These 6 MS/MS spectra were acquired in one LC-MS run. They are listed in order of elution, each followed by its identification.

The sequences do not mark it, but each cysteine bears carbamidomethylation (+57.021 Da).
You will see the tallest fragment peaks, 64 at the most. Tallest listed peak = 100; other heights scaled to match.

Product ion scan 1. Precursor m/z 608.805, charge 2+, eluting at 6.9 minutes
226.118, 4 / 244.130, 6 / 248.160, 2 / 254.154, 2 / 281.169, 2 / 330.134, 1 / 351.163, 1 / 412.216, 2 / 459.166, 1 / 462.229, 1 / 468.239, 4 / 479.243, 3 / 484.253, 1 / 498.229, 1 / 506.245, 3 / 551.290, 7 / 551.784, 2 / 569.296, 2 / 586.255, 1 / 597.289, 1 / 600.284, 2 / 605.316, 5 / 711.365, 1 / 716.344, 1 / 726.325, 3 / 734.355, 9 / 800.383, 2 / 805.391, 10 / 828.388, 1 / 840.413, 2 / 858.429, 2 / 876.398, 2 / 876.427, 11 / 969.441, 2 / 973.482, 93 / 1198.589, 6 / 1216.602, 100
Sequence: DKPAAEVEETK
Match confidence: secure
Labelled peaks:
226.118, 4 b2-H2O / 244.130, 6 b2 / 248.160, 2 y2 / 254.154, 2 ? / 281.169, 2 ? / 330.134, 1 ? / 351.163, 1 ? / 412.216, 2 b4 / 459.166, 1 ? / 462.229, 1 ? / 468.239, 4 ? / 479.243, 3 ? / 484.253, 1 ? / 498.229, 1 ? / 506.245, 3 y4 / 551.290, 7 y10++ / 551.784, 2 ? / 569.296, 2 ? / 586.255, 1 ? / 597.289, 1 int PAAEVE / 600.284, 2 precursor-NH3++ / 605.316, 5 y5 / 711.365, 1 b7 / 716.344, 1 y6-H2O / 726.325, 3 ? / 734.355, 9 y6 / 800.383, 2 ? / 805.391, 10 y7 / 828.388, 1 ? / 840.413, 2 b8 / 858.429, 2 y8-H2O / 876.398, 2 ? / 876.427, 11 y8 / 969.441, 2 b9 / 973.482, 93 y9 / 1198.589, 6 ? / 1216.602, 100 precursor

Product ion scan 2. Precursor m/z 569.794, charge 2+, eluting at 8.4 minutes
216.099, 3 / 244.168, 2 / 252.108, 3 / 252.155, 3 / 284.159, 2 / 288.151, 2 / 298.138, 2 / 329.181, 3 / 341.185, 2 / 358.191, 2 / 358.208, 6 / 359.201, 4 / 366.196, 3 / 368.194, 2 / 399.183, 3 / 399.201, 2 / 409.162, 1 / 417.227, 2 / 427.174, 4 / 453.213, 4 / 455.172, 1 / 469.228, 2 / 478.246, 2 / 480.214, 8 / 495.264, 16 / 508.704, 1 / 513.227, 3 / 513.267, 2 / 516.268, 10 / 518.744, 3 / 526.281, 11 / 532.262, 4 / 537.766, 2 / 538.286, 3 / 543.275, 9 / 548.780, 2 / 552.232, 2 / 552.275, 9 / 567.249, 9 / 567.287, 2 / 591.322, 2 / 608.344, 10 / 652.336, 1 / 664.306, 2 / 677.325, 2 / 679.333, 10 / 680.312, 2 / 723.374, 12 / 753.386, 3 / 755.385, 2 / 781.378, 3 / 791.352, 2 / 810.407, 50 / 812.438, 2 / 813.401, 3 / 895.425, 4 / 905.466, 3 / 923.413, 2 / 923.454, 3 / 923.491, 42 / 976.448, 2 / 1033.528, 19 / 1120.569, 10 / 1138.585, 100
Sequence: SQLSDLHNPK
Match confidence: secure
Labelled peaks:
216.099, 3 b2 / 244.168, 2 y2 / 252.108, 3 int HN / 252.155, 3 ? / 284.159, 2 ? / 288.151, 2 ? / 298.138, 2 ? / 329.181, 3 b3 / 341.185, 2 y3-NH3 / 358.191, 2 ? / 358.208, 6 y3 / 359.201, 4 ? / 366.196, 3 ? / 368.194, 2 ? / 399.183, 3 b4-NH3 / 399.201, 2 ? / 409.162, 1 ? / 417.227, 2 ? / 427.174, 4 ? / 453.213, 4 ? / 455.172, 1 ? / 469.228, 2 ? / 478.246, 2 y4-NH3 / 480.214, 8 ? / 495.264, 16 y4 / 508.704, 1 ? / 513.227, 3 b5-H2O / 513.267, 2 ? / 516.268, 10 ? / 518.744, 3 ? / 526.281, 11 y9++ / 532.262, 4 ? / 537.766, 2 ? / 538.286, 3 ? / 543.275, 9 ? / 548.780, 2 ? / 552.232, 2 ? / 552.275, 9 ? / 567.249, 9 ? / 567.287, 2 ? / 591.322, 2 y5-NH3 / 608.344, 10 y5 / 652.336, 1 ? / 664.306, 2 ? / 677.325, 2 ? / 679.333, 10 ? / 680.312, 2 ? / 723.374, 12 y6 / 753.386, 3 a7 / 755.385, 2 ? / 781.378, 3 b7 / 791.352, 2 ? / 810.407, 50 y7 / 812.438, 2 ? / 813.401, 3 ? / 895.425, 4 b8 / 905.466, 3 y8-H2O / 923.413, 2 ? / 923.454, 3 ? / 923.491, 42 y8 / 976.448, 2 ? / 1033.528, 19 y9-H2O / 1120.569, 10 ? / 1138.585, 100 precursor

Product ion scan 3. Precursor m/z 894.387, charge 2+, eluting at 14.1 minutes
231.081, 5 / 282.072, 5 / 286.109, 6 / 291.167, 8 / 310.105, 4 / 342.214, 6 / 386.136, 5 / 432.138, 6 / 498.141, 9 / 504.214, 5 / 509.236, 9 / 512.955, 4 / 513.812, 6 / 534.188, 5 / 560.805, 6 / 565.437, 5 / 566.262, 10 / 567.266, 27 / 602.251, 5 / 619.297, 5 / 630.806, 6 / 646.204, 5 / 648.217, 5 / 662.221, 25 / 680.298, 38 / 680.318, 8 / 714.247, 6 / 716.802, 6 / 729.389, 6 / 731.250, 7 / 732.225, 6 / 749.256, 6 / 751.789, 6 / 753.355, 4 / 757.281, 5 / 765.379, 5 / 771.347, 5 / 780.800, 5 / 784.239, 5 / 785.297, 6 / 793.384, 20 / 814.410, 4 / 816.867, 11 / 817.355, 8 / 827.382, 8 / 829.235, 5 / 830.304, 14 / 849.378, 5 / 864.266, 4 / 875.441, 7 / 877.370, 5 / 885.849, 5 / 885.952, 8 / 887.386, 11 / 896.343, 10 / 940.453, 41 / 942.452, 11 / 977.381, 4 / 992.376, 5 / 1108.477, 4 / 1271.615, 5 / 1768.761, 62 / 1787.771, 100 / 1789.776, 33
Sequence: DNSSEESVFLNGM[Oxidation]AGSK
Match confidence: secure
Labelled peaks:
231.081, 5 ? / 282.072, 5 ? / 286.109, 6 ? / 291.167, 8 y3 / 310.105, 4 ? / 342.214, 6 ? / 386.136, 5 b4-H2O / 432.138, 6 ? / 498.141, 9 ? / 504.214, 5 ? / 509.236, 9 y5 / 512.955, 4 ? / 513.812, 6 ? / 534.188, 5 ? / 560.805, 6 ? / 565.437, 5 ? / 566.262, 10 y6 / 567.266, 27 ? / 602.251, 5 ? / 619.297, 5 y12-H2O++ / 630.806, 6 ? / 646.204, 5 ? / 648.217, 5 ? / 662.221, 25 b6 / 680.298, 38 y7 / 680.318, 8 ? / 714.247, 6 ? / 716.802, 6 ? / 729.389, 6 y8-CH4SO / 731.250, 7 b7-H2O / 732.225, 6 b7-NH3 / 749.256, 6 b7 / 751.789, 6 ? / 753.355, 4 ? / 757.281, 5 ? / 765.379, 5 ? / 771.347, 5 y15-NH3++ / 780.800, 5 ? / 784.239, 5 ? / 785.297, 6 ? / 793.384, 20 y8 / 814.410, 4 ? / 816.867, 11 ? / 817.355, 8 ? / 827.382, 8 ? / 829.235, 5 ? / 830.304, 14 b8-H2O / 849.378, 5 ? / 864.266, 4 ? / 875.441, 7 ? / 877.370, 5 ? / 885.849, 5 ? / 885.952, 8 ? / 887.386, 11 ? / 896.343, 10 ? / 940.453, 41 y9 / 942.452, 11 ? / 977.381, 4 b9-H2O / 992.376, 5 ? / 1108.477, 4 b10 / 1271.615, 5 ? / 1768.761, 62 ? / 1787.771, 100 precursor / 1789.776, 33 ?

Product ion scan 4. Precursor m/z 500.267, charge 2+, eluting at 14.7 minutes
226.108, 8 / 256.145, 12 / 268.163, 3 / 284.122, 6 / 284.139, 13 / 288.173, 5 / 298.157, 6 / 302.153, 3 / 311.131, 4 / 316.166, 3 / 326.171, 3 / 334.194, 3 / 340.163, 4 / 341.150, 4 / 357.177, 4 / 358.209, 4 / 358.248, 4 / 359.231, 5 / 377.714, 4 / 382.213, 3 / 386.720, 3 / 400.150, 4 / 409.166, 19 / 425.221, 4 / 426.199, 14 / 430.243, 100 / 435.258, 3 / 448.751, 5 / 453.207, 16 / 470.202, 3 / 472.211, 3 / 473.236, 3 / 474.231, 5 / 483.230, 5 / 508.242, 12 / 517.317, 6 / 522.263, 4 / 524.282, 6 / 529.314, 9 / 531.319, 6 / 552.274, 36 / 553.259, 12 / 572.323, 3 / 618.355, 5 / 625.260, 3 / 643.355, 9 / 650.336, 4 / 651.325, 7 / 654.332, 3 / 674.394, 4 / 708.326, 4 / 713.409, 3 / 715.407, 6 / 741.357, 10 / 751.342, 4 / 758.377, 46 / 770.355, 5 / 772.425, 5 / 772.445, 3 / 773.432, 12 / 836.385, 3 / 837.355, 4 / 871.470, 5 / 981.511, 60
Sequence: QLDNVPWK
Match confidence: secure
Labelled peaks:
226.108, 8 ? / 256.145, 12 int PW-CO / 268.163, 3 ? / 284.122, 6 ? / 284.139, 13 int PW / 288.173, 5 ? / 298.157, 6 ? / 302.153, 3 ? / 311.131, 4 ? / 316.166, 3 y2-NH3 / 326.171, 3 ? / 334.194, 3 ? / 340.163, 4 ? / 341.150, 4 ? / 357.177, 4 b3 / 358.209, 4 ? / 358.248, 4 ? / 359.231, 5 ? / 377.714, 4 ? / 382.213, 3 ? / 386.720, 3 ? / 400.150, 4 ? / 409.166, 19 ? / 425.221, 4 ? / 426.199, 14 int DNVP / 430.243, 100 y3 / 435.258, 3 ? / 448.751, 5 ? / 453.207, 16 b4-H2O / 470.202, 3 ? / 472.211, 3 ? / 473.236, 3 ? / 474.231, 5 ? / 483.230, 5 ? / 508.242, 12 ? / 517.317, 6 ? / 522.263, 4 ? / 524.282, 6 ? / 529.314, 9 y4 / 531.319, 6 ? / 552.274, 36 b5-H2O / 553.259, 12 b5-NH3 / 572.323, 3 ? / 618.355, 5 ? / 625.260, 3 ? / 643.355, 9 y5 / 650.336, 4 ? / 651.325, 7 ? / 654.332, 3 ? / 674.394, 4 ? / 708.326, 4 ? / 713.409, 3 ? / 715.407, 6 ? / 741.357, 10 y6-NH3 / 751.342, 4 ? / 758.377, 46 y6 / 770.355, 5 ? / 772.425, 5 ? / 772.445, 3 ? / 773.432, 12 ? / 836.385, 3 b7-NH3 / 837.355, 4 ? / 871.470, 5 y7 / 981.511, 60 ?

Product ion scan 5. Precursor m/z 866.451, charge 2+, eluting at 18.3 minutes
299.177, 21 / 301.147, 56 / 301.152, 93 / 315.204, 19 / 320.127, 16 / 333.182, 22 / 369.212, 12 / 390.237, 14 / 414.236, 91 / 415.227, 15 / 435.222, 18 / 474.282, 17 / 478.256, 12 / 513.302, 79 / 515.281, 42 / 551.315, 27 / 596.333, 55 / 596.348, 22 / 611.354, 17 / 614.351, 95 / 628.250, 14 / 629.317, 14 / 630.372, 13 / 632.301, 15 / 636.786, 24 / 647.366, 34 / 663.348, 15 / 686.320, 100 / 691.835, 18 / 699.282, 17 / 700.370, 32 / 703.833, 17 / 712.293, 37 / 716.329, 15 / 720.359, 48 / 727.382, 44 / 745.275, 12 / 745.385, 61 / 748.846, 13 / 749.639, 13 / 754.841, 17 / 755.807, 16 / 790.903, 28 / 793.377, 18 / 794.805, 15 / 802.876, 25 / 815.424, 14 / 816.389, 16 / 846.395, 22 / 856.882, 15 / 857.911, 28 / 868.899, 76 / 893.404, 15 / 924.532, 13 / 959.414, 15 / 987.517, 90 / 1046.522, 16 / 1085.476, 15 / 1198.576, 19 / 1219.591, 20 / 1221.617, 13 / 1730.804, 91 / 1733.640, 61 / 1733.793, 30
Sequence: SNVLVTMPVAPTM[Oxidation]EVK
Match confidence: probable
Labelled peaks:
299.177, 21 ? / 301.147, 56 ? / 301.152, 93 b3 / 315.204, 19 ? / 320.127, 16 ? / 333.182, 22 ? / 369.212, 12 int VAPT / 390.237, 14 ? / 414.236, 91 b4 / 415.227, 15 ? / 435.222, 18 ? / 474.282, 17 ? / 478.256, 12 ? / 513.302, 79 b5 / 515.281, 42 ? / 551.315, 27 ? / 596.333, 55 b6-H2O / 596.348, 22 ? / 611.354, 17 ? / 614.351, 95 b6 / 628.250, 14 ? / 629.317, 14 ? / 630.372, 13 ? / 632.301, 15 ? / 636.786, 24 ? / 647.366, 34 ? / 663.348, 15 ? / 686.320, 100 ? / 691.835, 18 ? / 699.282, 17 ? / 700.370, 32 ? / 703.833, 17 ? / 712.293, 37 ? / 716.329, 15 ? / 720.359, 48 y6 / 727.382, 44 b7-H2O / 745.275, 12 ? / 745.385, 61 b7 / 748.846, 13 ? / 749.639, 13 ? / 754.841, 17 ? / 755.807, 16 ? / 790.903, 28 ? / 793.377, 18 ? / 794.805, 15 ? / 802.876, 25 ? / 815.424, 14 ? / 816.389, 16 ? / 846.395, 22 ? / 856.882, 15 ? / 857.911, 28 ? / 868.899, 76 ? / 893.404, 15 ? / 924.532, 13 ? / 959.414, 15 ? / 987.517, 90 y9 / 1046.522, 16 ? / 1085.476, 15 ? / 1198.576, 19 ? / 1219.591, 20 y11 / 1221.617, 13 ? / 1730.804, 91 ? / 1733.640, 61 ? / 1733.793, 30 ?

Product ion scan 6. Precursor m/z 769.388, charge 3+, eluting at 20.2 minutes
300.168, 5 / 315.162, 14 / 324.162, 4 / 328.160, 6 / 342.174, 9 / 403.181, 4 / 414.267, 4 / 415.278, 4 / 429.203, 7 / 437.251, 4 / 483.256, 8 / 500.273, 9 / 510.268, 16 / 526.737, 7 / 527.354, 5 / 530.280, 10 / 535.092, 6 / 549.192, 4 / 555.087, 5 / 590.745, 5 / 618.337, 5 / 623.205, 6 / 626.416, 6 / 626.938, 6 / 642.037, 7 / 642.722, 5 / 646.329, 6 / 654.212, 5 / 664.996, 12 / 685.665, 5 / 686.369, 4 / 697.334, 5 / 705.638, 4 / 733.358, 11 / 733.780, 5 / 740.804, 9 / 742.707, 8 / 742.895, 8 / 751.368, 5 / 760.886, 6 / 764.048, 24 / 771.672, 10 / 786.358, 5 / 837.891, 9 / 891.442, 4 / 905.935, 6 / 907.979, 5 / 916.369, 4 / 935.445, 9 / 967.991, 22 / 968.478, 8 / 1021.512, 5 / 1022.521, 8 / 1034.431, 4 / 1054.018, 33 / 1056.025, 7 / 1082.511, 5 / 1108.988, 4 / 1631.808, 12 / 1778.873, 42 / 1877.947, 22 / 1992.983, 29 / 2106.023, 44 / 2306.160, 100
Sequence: TVNGGVFM[Oxidation]NDEYLSHVILPGK
Match confidence: secure
Labelled peaks:
300.168, 5 ? / 315.162, 14 b3 / 324.162, 4 ? / 328.160, 6 int VNGG / 342.174, 9 ? / 403.181, 4 ? / 414.267, 4 y4 / 415.278, 4 ? / 429.203, 7 b5 / 437.251, 4 int LSHV / 483.256, 8 ? / 500.273, 9 ? / 510.268, 16 b6-H2O / 526.737, 7 ? / 527.354, 5 y5 / 530.280, 10 ? / 535.092, 6 ? / 549.192, 4 ? / 555.087, 5 ? / 590.745, 5 ? / 618.337, 5 ? / 623.205, 6 ? / 626.416, 6 y6 / 626.938, 6 ? / 642.037, 7 ? / 642.722, 5 ? / 646.329, 6 ? / 654.212, 5 ? / 664.996, 12 ? / 685.665, 5 ? / 686.369, 4 ? / 697.334, 5 ? / 705.638, 4 ? / 733.358, 11 ? / 733.780, 5 ? / 740.804, 9 ? / 742.707, 8 ? / 742.895, 8 y13++ / 751.368, 5 ? / 760.886, 6 ? / 764.048, 24 ? / 771.672, 10 ? / 786.358, 5 ? / 837.891, 9 ? / 891.442, 4 ? / 905.935, 6 ? / 907.979, 5 ? / 916.369, 4 ? / 935.445, 9 ? / 967.991, 22 y17++ / 968.478, 8 ? / 1021.512, 5 ? / 1022.521, 8 ? / 1034.431, 4 b10-NH3 / 1054.018, 33 ? / 1056.025, 7 ? / 1082.511, 5 ? / 1108.988, 4 ? / 1631.808, 12 y14 / 1778.873, 42 y15 / 1877.947, 22 y16 / 1992.983, 29 ? / 2106.023, 44 y19 / 2306.160, 100 ?

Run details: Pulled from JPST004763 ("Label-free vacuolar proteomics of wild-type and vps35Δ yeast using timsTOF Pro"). Organism of origin: Saccharomyces cerevisiae. Vacuoles were isolated from wild-type and vps35 deletion Saccharomyces cerevisiae grown to stationary phase and analysed by label-free proteomics. The aim was to identify retromer cargoes that accumulate in vacuoles when the retromer subunit Vps35 is missing. Conditions of this sample: strain: BY4741; material: isolated vacuoles; genotype: wild type; time: stationary phase. The proteins underwent trypsin digestion. Spectra were acquired on timsTOF Pro.